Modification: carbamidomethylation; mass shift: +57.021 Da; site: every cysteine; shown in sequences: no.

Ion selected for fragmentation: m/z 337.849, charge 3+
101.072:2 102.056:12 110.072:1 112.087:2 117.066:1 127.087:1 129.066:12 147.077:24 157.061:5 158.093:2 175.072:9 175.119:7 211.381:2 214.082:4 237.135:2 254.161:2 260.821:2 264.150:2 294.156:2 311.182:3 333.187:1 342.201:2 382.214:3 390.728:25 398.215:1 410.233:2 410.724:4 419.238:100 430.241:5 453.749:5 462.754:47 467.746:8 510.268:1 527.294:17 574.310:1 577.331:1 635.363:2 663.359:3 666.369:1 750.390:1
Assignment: SSGPRPPSAR
Posterior probability: 0.99
PTMs: none
Calculated monoisotopic mass: 1010.5257 Da
Intensity explained: 84%
Bond coverage: 8 of 9
From protein: UBX domain-containing protein 2B (UBXN2B, Q14CS0)
Organism: Homo sapiens
Precursor neutral mass: 1010.525 Da
Residues whose order the peaks leave open: S8-A9
Peak identities:
112.087	R-NH3 immonium
147.077	a2+
157.061	b2-H2O+
158.093	y1-NH3+
175.072	b2+
175.119	y1+
214.082	b3-H2O+
254.161	int PR
260.821	y7+++
264.150	y5++
311.182	int GPR
333.187	y3+
342.201	y6++
382.214	y7-NH3++
390.728	y7++
398.215	int SGPR
410.233	y8-H2O++
410.724	y8-NH3++
419.238	y8++
430.241	y4+
453.749	y9-H2O++
462.754	y9++
510.268	y5-NH3+
527.294	y5+
666.369	y6-NH3+

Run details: Taxonomy: Homo sapiens. Sample conditions: strain: U2OS; material: cells; method: Q Exactive HF; fraction: F5. Digestion: trypsin. Fragmentation technique: HCD.